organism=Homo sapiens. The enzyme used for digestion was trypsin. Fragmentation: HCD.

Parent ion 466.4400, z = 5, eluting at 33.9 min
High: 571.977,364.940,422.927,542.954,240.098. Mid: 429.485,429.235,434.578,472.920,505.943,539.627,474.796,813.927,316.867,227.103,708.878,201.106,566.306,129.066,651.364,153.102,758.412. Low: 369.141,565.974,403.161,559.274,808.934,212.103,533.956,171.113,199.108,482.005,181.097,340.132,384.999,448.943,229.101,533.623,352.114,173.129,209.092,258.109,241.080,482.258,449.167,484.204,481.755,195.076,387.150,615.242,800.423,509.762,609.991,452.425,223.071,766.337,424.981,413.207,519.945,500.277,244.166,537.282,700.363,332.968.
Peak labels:
- 474.796: y8^2
- 316.867: y8^3
- 651.364: y11^2
- 434.578: y11^3
- 708.878: y12^2
- 472.920: y12^3
- 758.412: y13^2
- 505.943: y13^3
- 808.934: y14^2
- 539.627: y14^3
- 571.977: y15^3
- 258.109: b2
- 387.150: b3
- 484.204: b4
- 615.242: b5
- 700.363: y12-NH3^2
- 800.423: y14-NH3^2
- 240.098: b2-H2O
- 241.080: b2-NH3
- 369.141: b3-H2O
- 171.113: internal LG
- 181.097: internal PT-H2O
- 199.108: internal PT
- 201.106: internal PM-CO
- 209.092: internal EP-H2O
- 227.103: internal EP
- 229.101: internal PM
- 413.207: internal PTVD
Sequence: EQEPMPTVDSHEPRLGPRPR
Confidence: good
PTMs: none
Calculated monoisotopic mass: 2327.1441 Da
Mass error: +8.4 ppm
Share of listed intensity explained: 50%
Bonds covered: 9 of 19
Protein match: Jupiter microtubule associated homolog 2 (JPT2, Q9H910)
Residues: 153-172
Taxon: Homo sapiens
Precursor neutral mass: 2327.164 Da
Order not fixed by the main ion series: E1-Q2, S10-E12, P13-R20